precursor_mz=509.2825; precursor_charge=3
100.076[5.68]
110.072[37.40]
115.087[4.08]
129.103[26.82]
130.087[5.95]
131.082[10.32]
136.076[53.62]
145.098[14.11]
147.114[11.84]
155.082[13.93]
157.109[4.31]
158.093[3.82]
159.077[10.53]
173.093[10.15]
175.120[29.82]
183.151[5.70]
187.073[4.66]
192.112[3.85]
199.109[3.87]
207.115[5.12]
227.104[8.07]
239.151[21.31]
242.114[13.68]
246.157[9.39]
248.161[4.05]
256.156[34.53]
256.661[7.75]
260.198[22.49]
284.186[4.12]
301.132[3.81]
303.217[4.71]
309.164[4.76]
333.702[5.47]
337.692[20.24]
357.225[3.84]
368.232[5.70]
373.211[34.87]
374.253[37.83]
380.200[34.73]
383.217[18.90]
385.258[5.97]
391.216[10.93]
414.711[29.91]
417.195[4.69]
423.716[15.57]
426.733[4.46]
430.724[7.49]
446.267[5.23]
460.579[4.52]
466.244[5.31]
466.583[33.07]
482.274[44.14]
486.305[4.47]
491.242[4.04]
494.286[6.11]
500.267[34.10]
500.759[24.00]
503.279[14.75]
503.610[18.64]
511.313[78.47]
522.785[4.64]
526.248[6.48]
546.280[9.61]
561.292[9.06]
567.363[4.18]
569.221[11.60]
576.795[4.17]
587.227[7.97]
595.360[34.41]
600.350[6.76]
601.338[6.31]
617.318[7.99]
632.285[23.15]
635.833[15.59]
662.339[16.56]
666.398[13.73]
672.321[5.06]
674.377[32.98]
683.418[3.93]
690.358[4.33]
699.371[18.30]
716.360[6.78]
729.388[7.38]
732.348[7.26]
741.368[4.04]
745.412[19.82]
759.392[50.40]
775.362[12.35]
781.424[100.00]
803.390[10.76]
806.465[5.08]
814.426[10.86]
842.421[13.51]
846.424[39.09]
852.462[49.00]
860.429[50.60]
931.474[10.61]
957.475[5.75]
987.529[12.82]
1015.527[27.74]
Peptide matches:
- VRPEIADAYHARK [near certain]
Modified residues: none | Chemical formula: C67H108N22O19 | Monoisotopic mass: 1524.8161 Da | Precursor error: +6.3 ppm | Source protein: Phenylalanine--tRNA ligase beta subunit (pheT, Q728S0) | Residues: 669-681 | Order not fixed by the main ion series: V1-R2, P3-E4
Explained peaks:
* 110.072 = imm H
* 129.103 = y1-H2O
* 130.087 = y1-NH3
* 136.076 = imm Y
* 147.114 = y1
* 159.077 = int. AD-CO
* 187.073 = int. AD
* 199.109 = int. PE-CO
* 227.104 = int. PE
* 239.151 = b2-NH3
* 301.132 = int. YH
* 303.217 = y2
* 333.702 = b6(2+)
* 337.692 = y5(2+)
* 357.225 = y3-NH3
* 373.211 = y6(2+)
* 374.253 = y3
* 391.216 = b7(2+)
* 426.733 = b8(2+)
* 430.724 = y7(2+)
* 466.244 = y8(2+)
* 482.274 = b4
* 494.286 = y4-NH3
* 503.279 = parent-H2O(3+)
* 503.610 = parent-NH3(3+)
* 511.313 = y4
* 522.785 = y9(2+)
* 567.363 = a5
* 576.795 = b10(2+)
* 595.360 = b5
* 635.833 = y11(2+)
* 666.398 = b6
* 674.377 = y5
* 745.412 = y6
* 781.424 = b7
* 852.462 = b8
* 931.474 = y8
* 987.529 = a9
* 1015.527 = b9
Probably mixed in: RMETNPLR/2 at m/z 508.77, with y1 175.120, y3 385.258, b3 417.195, y5 600.350, b5 632.285, y6 729.388, b7 842.421, y7 860.429

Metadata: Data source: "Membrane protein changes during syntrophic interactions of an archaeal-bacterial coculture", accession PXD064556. Species listed for the study: Nitratidesulfovibrio vulgaris str. Hildenborough and Methanococcus maripaludis S2. The sample: material: whole cells; medium: CCMA medium, anaerobic, 37 °C; time: stationary phase. Enzymatic digestion was performed using trypsin. Spectra from Orbitrap Exploris 480, fragmentation method HCD.